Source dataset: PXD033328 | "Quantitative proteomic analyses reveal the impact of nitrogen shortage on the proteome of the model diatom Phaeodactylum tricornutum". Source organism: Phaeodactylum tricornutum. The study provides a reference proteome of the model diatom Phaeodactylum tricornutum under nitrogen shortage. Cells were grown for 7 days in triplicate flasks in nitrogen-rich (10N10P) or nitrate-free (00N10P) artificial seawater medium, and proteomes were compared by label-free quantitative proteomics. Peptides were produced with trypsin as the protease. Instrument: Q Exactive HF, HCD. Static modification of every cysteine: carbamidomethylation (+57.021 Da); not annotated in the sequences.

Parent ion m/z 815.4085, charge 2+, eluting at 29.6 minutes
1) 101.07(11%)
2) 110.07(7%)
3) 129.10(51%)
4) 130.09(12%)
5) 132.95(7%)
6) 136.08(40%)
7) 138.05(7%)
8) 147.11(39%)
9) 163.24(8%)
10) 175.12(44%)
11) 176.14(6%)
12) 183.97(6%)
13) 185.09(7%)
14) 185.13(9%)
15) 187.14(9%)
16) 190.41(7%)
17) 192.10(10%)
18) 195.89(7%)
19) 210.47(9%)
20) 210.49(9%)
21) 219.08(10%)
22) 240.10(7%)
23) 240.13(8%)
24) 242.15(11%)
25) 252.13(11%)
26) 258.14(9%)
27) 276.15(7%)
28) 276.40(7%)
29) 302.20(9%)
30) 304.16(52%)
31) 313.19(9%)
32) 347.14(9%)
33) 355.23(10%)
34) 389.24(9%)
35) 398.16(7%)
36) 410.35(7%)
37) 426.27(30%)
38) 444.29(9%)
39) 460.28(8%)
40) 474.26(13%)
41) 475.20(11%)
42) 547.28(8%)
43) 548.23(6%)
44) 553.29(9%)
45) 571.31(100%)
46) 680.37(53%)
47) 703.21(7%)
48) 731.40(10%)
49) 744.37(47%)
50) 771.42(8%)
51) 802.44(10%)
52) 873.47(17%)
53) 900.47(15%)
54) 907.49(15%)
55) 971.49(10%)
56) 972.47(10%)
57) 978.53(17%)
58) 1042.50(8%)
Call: M[Oxidation]AQQIAAGVPPEM[Oxidation]VR
Confidence: very high
PTMs: oxidation on M1 and oxidation on M13; Monoisotopic mass: 1628.8014 Da; Precursor error: +0.6 ppm; Intensity explained: 25%; Organism: Phaeodactylum tricornutum; Precursor neutral mass: 1628.802 Da; Residues the ladder does not order: M1-A2, I5-A6, G8-V9, P10-V14
Annotation: [(680.37, "y6-CH4SO"), (744.37, "y6"), (175.12, "y1"), (978.53, "y10-CH4SO"), (900.47, "y8"), (475.20, "b4"), (101.07, "immonium Q"), (971.49, "y9"), (219.08, "b2"), (347.14, "b3")]